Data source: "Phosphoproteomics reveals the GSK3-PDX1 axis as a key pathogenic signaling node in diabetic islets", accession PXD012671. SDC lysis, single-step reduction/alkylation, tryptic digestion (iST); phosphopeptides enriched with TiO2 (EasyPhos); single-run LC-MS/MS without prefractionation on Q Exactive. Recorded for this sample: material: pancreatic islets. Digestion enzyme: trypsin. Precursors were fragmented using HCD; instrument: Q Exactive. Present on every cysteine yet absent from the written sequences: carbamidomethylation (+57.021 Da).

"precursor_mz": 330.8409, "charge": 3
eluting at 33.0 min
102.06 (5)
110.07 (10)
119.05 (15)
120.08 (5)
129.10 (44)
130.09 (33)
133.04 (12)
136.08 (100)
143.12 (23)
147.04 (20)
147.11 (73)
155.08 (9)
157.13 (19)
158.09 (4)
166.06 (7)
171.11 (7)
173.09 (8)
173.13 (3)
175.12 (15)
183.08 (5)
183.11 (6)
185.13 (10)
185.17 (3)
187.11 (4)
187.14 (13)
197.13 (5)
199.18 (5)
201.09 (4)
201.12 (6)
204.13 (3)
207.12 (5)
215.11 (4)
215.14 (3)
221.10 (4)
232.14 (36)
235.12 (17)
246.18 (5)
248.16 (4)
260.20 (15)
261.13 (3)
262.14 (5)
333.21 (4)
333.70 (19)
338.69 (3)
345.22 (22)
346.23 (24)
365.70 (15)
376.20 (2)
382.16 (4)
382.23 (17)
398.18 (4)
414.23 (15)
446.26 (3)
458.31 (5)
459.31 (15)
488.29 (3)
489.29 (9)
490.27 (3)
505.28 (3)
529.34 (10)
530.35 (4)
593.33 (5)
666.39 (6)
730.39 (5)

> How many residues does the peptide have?
Length: 8 residues.

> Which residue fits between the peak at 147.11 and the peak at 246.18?
Spacing 99.07 -> valine (V), residue mass 99.07.

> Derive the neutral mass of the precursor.
989.501 Da. Working: subtract the proton mass 1.00728 from the m/z, then multiply by 3.

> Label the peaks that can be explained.
y1 +K	147.11
y2 +V	246.18
y3 +S	333.21
y5 +M(+15.99)L	593.33
y6 +H	730.39
y6^2	365.70
y7^2 +P	414.23
b2 +YP	261.13
b3 +H	398.18
y1-H2O	129.10
y1-NH3	130.09
y4-NH3^2	215.14
y5-CH4SO	529.34
y6-CH4SO	666.39
y6-CH4SO^2	333.70
y7-CH4SO^2	382.23
int. PHM(+15.99)	382.16
imm H	110.07
imm Y	136.08

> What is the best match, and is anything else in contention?
YPHM(+15.99)LSVK
Probability correct: 0.99

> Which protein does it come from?
U6 snRNA-associated Sm-like protein LSm2 (LSM2, Q9Y333, Homo sapiens), residues 51 to 58 (not unique: other genes encoding it, 1).

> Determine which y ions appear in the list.
y1, y2, y3, y5, y6 and y7.

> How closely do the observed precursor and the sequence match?
Taking 330.8408 as the calculated m/z, the error equals +0.4 ppm.